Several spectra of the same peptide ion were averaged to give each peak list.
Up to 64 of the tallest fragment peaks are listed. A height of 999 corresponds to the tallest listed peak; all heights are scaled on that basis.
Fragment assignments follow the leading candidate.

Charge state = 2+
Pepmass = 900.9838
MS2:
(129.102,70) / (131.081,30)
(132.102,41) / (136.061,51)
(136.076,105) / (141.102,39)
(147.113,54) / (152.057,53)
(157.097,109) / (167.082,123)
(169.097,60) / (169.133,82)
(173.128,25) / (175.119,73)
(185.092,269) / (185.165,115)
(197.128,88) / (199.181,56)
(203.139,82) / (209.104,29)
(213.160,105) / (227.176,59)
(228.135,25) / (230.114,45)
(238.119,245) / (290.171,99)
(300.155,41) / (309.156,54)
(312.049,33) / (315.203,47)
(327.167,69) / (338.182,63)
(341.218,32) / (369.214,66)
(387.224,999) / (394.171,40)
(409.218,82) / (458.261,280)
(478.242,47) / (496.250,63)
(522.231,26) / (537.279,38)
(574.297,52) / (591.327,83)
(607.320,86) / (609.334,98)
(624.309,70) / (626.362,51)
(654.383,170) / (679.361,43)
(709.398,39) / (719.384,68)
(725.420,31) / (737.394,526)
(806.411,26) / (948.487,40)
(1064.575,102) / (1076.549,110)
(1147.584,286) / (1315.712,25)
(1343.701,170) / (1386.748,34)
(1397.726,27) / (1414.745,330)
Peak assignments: 132.102 y1, 141.102 AP-CO internal, 157.097 PS-CO internal, 167.082 PS-H2O internal, 169.097 AP internal, 169.133 PV-CO internal, 173.128 a2, 185.092 PS internal, 197.128 PV internal, 203.139 y2, 209.104 HA internal, 290.171 y3, 327.167 APSA internal, 338.182 b3, 369.214 y4-H2O, 387.224 y4, 409.218 b4, 458.261 y5, 478.242 b5-H2O, 496.250 b5, 574.297 b12^2, 591.327 b6-H2O, 609.334 b6, 654.383 y7, 709.398 a7, 719.384 b7-H2O, 725.420 y8, 737.394 b7, 948.487 b10, 1064.575 y12, 1076.549 b11, 1147.584 b12, 1315.712 a14, 1343.701 b14, 1386.748 a15, 1397.726 b15-NH3, 1414.745 b15
Sequence: ISHASLQPGGQAPVAPSAL
How sure: 99%
Modifications: none; Formula: C79H129N23O25; Matched intensity: 75%; Bonds covered: 13 of 18; Protein's organism: Escherichia coli; Residues whose order the peaks leave open: I1-H3, P8-G10, P13-V14

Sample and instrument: In terms of species, the sample is from Escherichia coli. Ions fragmented via HCD.